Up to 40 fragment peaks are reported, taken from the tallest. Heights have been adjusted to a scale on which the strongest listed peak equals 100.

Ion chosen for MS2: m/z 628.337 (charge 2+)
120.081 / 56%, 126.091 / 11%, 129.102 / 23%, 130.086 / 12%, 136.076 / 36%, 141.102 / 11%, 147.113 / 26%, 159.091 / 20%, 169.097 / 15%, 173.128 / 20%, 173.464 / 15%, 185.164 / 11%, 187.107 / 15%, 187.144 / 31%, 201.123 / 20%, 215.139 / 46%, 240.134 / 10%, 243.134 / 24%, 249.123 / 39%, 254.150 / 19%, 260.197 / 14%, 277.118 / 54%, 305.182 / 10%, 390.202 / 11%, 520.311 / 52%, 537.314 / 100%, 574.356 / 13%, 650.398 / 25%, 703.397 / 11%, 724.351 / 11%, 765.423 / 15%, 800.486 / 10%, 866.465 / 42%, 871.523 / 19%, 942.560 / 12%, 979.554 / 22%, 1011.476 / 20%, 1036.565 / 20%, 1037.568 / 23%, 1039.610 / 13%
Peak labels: 537.314 [y5], 650.398 [y6], 765.423 [y7], 866.465 [y8], 979.554 [y9], 277.118 [b2], 390.202 [b3], 249.123 [a2], 120.081 [imm(F)]
First choice: FELTDIPPAPR, firm, 99%
Modifications: none
Molecular formula: C58H90N14O17
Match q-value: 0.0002
Measured neutral mass: 1254.659 Da

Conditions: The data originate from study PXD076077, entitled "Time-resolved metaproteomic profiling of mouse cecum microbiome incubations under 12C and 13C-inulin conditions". Peptides were produced with trypsin as the protease. Recorded with HCD fragmentation (instrument: Orbitrap Fusion).